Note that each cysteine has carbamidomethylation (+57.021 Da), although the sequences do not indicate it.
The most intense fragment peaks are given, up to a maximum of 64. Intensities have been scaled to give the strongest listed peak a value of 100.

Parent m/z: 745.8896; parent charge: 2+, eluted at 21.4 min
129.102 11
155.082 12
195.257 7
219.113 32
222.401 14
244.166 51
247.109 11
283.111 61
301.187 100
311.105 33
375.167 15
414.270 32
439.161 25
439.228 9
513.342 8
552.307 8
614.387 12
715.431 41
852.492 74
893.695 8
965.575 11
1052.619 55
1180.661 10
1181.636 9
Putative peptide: M[Oxidation]YQSLHTTVIGPK, very strong
Modified residues: oxidation on M1 | Formula: C66H107N17O20S | Precursor mass error: +3.2 ppm | Cleavages seen: 10 of 12 | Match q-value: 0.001 | From protein: GTP pyrophosphokinase (relA, O54408) | Organism: Bacillus subtilis | Measured neutral mass: 1489.765 Da | Cleavage: one end was not made by the enzyme | Order not fixed by the main ion series: M1-Y2, P12-K13
Peak annotations:
| m/z | ion |
|---|---|
| 129.102 | y1-H2O |
| 155.082 | internal GP |
| 244.166 | y2 |
| 247.109 | b2-CH4SO |
| 283.111 | a2 |
| 301.187 | y3 |
| 311.105 | b2 |
| 375.167 | b3-CH4SO |
| 414.270 | y4 |
| 439.161 | b3 |
| 439.228 | internal SLHT |
| 513.342 | y5 |
| 614.387 | y6 |
| 715.431 | y7 |
| 852.492 | y8 |
| 965.575 | y9 |
| 1052.619 | y10 |
| 1180.661 | y11 |

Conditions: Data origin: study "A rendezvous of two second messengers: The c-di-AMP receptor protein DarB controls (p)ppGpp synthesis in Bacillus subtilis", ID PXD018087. Sampled organism(s): Bacillus subtilis subsp. subtilis str. 168. Conditions of this sample: strain: 168; material: affinity pull-down eluate; extract: SDS-PAGE gel band, in-gel trypsin digest. Digestion: trypsin. For these spectra the fragmentation method was HCD.